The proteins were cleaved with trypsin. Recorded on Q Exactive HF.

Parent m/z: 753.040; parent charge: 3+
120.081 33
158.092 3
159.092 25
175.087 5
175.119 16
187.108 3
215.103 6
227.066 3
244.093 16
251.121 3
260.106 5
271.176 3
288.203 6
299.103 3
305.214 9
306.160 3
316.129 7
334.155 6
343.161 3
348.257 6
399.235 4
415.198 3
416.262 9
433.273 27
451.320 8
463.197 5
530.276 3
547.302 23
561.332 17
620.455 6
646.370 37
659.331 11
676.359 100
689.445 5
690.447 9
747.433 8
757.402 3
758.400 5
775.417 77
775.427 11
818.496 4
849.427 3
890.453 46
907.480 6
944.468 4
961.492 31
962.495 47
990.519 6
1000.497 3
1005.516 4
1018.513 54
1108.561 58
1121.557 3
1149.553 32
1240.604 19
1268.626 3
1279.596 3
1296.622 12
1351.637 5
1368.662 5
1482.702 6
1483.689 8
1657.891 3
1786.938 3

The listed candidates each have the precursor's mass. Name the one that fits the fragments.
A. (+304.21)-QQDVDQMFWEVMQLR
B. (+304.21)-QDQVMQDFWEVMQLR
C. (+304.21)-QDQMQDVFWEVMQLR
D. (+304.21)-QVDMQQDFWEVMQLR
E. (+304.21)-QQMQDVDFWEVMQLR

A ((+304.21)-QQDVDQMFWEVMQLR). Matches (b and y ions) = 17 for A, 15 for B, 13 for C, 13 for D and 13 for E.

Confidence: 99%
Matched peaks:
  676.359 b3
  775.417 y6
  1108.561 y8
  1018.513 b6
  890.453 b5
  646.370 y5
  120.081 Imm-F
  1149.553 b7
  961.492 y7
  433.273 b1
  159.092 Imm-W
  547.302 y4
  561.332 b2
  244.093 int(QD)
  175.119 y1
  1296.622 b8
  659.331 b3-NH3
  775.427 b4
  416.262 y3
  305.214 cleaved tag
  747.433 a4
  316.129 int(WE)
  1482.702 b9
  334.155 int(FW)
  990.519 a6
  288.203 y2
  215.103 int(DV)
  260.106 int(QM)
  758.400 b4-NH3
  463.197 int(FWE)
  944.468 y7-NH3
  399.235 y3-NH3
  187.108 int(DV-CO)
  158.092 y1-NH3
  271.176 y2-NH3
  1121.557 a7
  415.198 int(WEV)
  306.160 int(FW-CO)
  1268.626 a8
  343.161 int(QDV)
  1000.497 b6-H2O
  530.276 y4-NH3
  1279.596 b8-NH3